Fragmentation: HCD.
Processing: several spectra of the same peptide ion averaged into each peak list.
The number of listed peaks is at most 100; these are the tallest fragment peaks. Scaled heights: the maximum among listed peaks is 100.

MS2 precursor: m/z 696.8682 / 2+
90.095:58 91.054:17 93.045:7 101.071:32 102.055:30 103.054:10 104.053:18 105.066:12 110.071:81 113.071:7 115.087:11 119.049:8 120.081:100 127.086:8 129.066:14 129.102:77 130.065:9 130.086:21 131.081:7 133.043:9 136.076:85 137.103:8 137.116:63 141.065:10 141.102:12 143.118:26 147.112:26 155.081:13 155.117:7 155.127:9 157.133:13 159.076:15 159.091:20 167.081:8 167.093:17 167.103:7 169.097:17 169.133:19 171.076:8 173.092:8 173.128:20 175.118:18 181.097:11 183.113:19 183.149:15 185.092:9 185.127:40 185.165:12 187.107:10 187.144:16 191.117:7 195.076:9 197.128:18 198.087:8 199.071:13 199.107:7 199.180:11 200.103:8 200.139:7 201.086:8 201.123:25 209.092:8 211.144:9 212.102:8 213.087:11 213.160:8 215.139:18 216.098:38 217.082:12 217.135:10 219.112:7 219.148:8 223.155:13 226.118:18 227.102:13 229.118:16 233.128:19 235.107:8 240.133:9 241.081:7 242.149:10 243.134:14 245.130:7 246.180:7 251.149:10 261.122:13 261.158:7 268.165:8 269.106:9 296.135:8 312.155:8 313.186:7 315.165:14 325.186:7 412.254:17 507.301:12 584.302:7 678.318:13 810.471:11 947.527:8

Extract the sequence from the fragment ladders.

The precursor, m/z 696.8682 with charge state 2+, has neutral mass 1391.722 Da.

Start at 19.018 (water plus a proton) and follow the y series from the C-terminus:
y1 185.127: +166.109 = R(+10.01)
y2 242.149: +57.022 = G
y3 313.186: +71.037 = A
y4 412.254: +99.068 = V
y6 584.302: +172.048 = possibly D + G (order not shown)
y8 810.471: +226.169 = tentatively L/I + L/I
y9 947.527: +137.056 = H
How far from the last y ion to MH+? 445.20 = unidentified residues

With a proton (1.007) as the starting point, the b ladder from the N-terminus reads:
b2 216.098: +215.091 = possibly N + T, or Q + S (order not shown)
b3 315.165: +99.067 = V

From b 315.165, y 947.527 and the neutral mass: 131.04 = M

Putting the steps together: <gap 215.091>VMH<gap 226.169><gap 172.048>VAGR[+10.0083]. This is not a full sequence.

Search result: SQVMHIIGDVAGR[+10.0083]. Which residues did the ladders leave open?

The gap of 215.091 is SQ, calculated 215.091.
The gap of 226.169 is II, calculated 226.168.
The gap of 172.048 is GD, calculated 172.048.
The whole peptide comes to 1391.722 Da, against 1391.722 measured.

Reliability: 99%
Annotated peaks: imm(Q) at 101.07, imm(M) at 104.05, imm(H) at 110.07, y1+ at 185.13, b2-H2O+ at 198.09, b2-NH3+ at 199.07, b2+ at 216.10, y2+ at 242.15, y3+ at 313.19, b3+ at 315.17, y4+ at 412.25, y6+ at 584.30, y8+ at 810.47, y9+ at 947.53